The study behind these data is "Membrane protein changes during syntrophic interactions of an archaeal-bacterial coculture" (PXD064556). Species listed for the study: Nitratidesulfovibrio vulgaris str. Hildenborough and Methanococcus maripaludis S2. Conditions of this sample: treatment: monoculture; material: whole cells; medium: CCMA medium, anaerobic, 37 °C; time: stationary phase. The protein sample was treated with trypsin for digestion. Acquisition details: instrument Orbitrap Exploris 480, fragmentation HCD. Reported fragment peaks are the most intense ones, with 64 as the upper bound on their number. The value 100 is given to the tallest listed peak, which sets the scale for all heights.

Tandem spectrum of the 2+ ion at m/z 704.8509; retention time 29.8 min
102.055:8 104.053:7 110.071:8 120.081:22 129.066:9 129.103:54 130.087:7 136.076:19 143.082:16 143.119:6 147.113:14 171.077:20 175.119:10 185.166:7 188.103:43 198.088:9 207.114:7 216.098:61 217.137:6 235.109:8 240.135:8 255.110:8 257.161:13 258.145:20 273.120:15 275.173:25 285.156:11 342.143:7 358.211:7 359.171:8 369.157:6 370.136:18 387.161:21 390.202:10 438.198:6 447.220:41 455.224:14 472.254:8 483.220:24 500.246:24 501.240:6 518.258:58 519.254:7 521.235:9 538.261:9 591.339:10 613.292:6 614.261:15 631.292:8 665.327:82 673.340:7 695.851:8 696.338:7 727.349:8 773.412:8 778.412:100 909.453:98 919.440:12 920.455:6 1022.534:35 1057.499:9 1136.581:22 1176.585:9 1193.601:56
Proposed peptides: {"NTGNLMLFAGDQK": 0.99}
Mods: none
Molecular formula: C60H97N17O20S
Calculated monoisotopic mass: 1407.6816 Da
Explained intensity: 80%
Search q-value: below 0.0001
Source protein: fructose-bisphosphate aldolase (MMP0293, Q6M0H7)
Taxon: Methanococcus maripaludis
Observed mass: 1407.687 Da
Order not shown by the fragments: N1-T2
Assignments:
102.055 8 unknown
104.053 7 imm(M)
110.071 8 unknown
120.081 22 imm(F)
129.066 9 AG internal
129.103 54 y1-H2O
130.087 7 y1-NH3
136.076 19 unknown
143.082 16 unknown
143.119 6 unknown
147.113 14 y1
171.077 20 unknown
175.119 10 unknown
185.166 7 unknown
188.103 43 a2
198.088 9 b2-H2O
207.114 7 unknown
216.098 61 b2
217.137 6 unknown
235.109 8 unknown
240.135 8 unknown
255.110 8 b3-H2O
257.161 13 y2-H2O
258.145 20 y2-NH3
273.120 15 b3
275.173 25 y2
285.156 11 GNL internal
342.143 7 unknown
358.211 7 unknown
359.171 8 a4
369.157 6 b4-H2O
370.136 18 b4-NH3
387.161 21 b4
390.202 10 y3
438.198 6 unknown
447.220 41 y4
455.224 14 unknown
472.254 8 a5
483.220 24 b5-NH3
500.246 24 b5
501.240 6 unknown
518.258 58 y5
519.254 7 unknown
521.235 9 unknown
538.261 9 unknown
591.339 10 unknown
613.292 6 unknown
614.261 15 b6-NH3
631.292 8 b6
665.327 82 y6
673.340 7 unknown
695.851 8 p-H2O²⁺
696.338 7 p-NH3²⁺
727.349 8 b7-NH3
773.412 8 unknown
778.412 100 y7
909.453 98 y8
919.440 12 unknown
920.455 6 unknown
1022.534 35 y9
1057.499 9 unknown
1136.581 22 y10
1176.585 9 y11-NH3
1193.601 56 y11